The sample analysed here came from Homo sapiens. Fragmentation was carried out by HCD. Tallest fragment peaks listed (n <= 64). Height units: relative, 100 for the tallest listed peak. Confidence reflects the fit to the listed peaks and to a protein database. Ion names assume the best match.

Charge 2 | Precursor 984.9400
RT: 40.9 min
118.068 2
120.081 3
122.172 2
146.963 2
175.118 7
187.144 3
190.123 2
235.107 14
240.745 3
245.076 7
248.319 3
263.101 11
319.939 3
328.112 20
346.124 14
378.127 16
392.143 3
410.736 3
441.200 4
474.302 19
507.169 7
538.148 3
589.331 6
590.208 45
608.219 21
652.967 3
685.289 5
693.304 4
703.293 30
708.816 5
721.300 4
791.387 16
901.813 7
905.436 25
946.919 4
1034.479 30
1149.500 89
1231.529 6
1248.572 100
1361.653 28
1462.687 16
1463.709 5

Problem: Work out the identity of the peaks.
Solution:
1248.572,y11
1149.500,y10
590.208,b5-18
703.293,b6-18
1034.479,y9
1361.653,y12
905.436,y8
608.219,b5
328.112,internal-DET-18
474.302,y4
1462.687,y13
378.127,b3
791.387,y7
346.124,internal-DET
235.107,a2
263.101,b2
507.169,b4
245.076,internal-DE
175.118,y1
589.331,y5
1231.529,y11-17
721.300,b6
693.304,a6
392.143,internal-FDE
120.081,imm. F

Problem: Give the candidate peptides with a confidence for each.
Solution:
1. DFDETIVDENSDDSIVR [0.99]